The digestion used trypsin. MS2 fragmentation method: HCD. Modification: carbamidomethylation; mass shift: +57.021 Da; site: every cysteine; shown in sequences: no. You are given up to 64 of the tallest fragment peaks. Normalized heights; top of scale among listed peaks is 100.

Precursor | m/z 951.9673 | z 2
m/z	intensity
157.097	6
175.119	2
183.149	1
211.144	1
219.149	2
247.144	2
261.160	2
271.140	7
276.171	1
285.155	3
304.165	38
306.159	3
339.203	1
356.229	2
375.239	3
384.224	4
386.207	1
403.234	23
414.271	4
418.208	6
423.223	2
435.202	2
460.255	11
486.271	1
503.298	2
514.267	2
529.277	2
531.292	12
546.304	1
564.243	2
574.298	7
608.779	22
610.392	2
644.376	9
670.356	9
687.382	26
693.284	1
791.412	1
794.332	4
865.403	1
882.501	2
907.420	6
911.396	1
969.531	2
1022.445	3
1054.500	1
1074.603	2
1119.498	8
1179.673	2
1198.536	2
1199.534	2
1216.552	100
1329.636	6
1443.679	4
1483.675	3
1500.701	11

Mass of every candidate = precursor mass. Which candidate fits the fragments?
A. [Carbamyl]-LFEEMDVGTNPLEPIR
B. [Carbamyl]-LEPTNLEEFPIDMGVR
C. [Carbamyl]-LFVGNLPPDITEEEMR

C, [Carbamyl]-LFVGNLPPDITEEEMR.

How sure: almost certain, 99%
Annotation: y10+ (1216.552), b2+ (304.165), b6+ (687.382), b3+ (403.234), y10++ (608.779), y13+ (1500.701), b4+ (460.255), b6-NH3+ (670.356), y9+ (1119.498), b5+ (574.298), int(VGN) (271.140), b1+ (157.097), int(FVGN) (418.208), y11+ (1329.636), y7+ (907.420), y6+ (794.332), y12+ (1443.679), int(VGNL) (384.224), y8+ (1022.445), a3+ (375.239), int(GNL) (285.155), y13-NH3+ (1483.675), y2+ (306.159), y4+ (564.243), y10-NH3+ (1199.534), int(FV) (247.144), y10-H2O+ (1198.536), y1+ (175.119), int(LPPD) (423.223), int(FV-CO) (219.149), y3+ (435.202), a5+ (546.304), int(LP-CO) (183.149), y5+ (693.284), y15-NH3++ (865.403), a2+ (276.171), int(LP) (211.144)